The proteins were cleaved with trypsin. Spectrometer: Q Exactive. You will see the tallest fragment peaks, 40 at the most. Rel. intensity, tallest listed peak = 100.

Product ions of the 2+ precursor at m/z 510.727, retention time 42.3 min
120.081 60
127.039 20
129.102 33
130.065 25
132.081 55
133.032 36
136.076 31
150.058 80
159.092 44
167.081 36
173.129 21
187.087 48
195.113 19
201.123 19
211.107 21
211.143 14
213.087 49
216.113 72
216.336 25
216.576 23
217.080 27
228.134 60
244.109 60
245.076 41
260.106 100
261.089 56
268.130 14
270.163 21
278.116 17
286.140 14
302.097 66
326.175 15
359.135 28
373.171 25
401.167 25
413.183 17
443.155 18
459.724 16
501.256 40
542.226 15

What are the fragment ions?
150.058 is y1, 159.092 is Imm-W, 216.113 is a2, 244.109 is b2, 260.106 is y2-H2O, 261.089 is y2-NH3, 268.130 is int(EGV-H2O), 278.116 is y2, 286.140 is int(EGV), 302.097 is int(DEG), 359.135 is b3, 401.167 is int(DEGV)

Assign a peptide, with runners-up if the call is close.
GWDEGVVQM
Chance of being right: 98%

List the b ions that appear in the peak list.
b2 and b3.

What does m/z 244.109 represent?
At m/z 244.109 the ion is b2, which denotes the first 2 residues (GW), charge 1+.

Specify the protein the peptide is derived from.
peptidylprolyl isomerase (AA0117_g7784, A0A177DNQ8, Alternaria alternata), residues 62 to 70.